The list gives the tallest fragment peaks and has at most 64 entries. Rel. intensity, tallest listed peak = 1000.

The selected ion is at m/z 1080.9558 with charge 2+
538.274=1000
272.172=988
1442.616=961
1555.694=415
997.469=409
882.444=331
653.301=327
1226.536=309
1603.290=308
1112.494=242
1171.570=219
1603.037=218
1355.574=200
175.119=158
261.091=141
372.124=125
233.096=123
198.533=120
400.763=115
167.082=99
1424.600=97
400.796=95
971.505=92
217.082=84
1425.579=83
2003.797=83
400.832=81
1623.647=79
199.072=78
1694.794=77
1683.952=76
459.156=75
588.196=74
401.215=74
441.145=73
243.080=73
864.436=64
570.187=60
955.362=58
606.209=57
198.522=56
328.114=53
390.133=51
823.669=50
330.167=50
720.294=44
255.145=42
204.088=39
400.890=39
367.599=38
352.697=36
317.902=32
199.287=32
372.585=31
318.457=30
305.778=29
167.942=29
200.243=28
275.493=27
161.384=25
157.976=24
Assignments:
175.119 → y(1)
199.072 → int. ES-H2O
217.082 → int. ES
233.096 → a(2)
243.080 → b(2)-H2O
255.145 → y(2)-NH3
261.091 → b(2)
272.172 → y(2)
330.167 → int. SEL
372.124 → b(3)-H2O
390.133 → b(3)
401.215 → y(3)
459.156 → b(4)-H2O
538.274 → y(4)
588.196 → b(5)-H2O
606.209 → b(5)
653.301 → y(5)
864.436 → y(7)-H2O
882.444 → y(7)
997.469 → y(8)
1112.494 → y(9)
1226.536 → y(10)
1355.574 → y(11)
1424.600 → y(12)-H2O
1425.579 → y(12)-NH3
1442.616 → y(12)
1555.694 → y(13)
1623.647 → b(14)
What it could be:
* EMESELSENDDTKDHEPR (prob. 99%)
Mods: none; Chemical formula: C85H133N25O39S; Calculated monoisotopic mass: 2159.8913 Da; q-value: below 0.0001; From protein: dTMP kinase (C4PXA6); Position in protein: 178-195; Organism: Schistosoma mansoni; Measured neutral mass: 2159.897 Da; Order not fixed by the main ion series: E1-M2, S4-E5, T12-K13

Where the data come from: Organism of origin: Schistosoma mansoni. The study maps the proteins of the esophagus and gut of adult Schistosoma mansoni to find vaccine candidates targeted by protective immunity. Dissected esophageal fragments and male heads were compared by shotgun proteomics with the posterior third of the male body, used as a reference proteome for relative quantification. Sample details: material: esophageal fragment; time: adult, 45 days after mouse infection. Digestion was done with trypsin.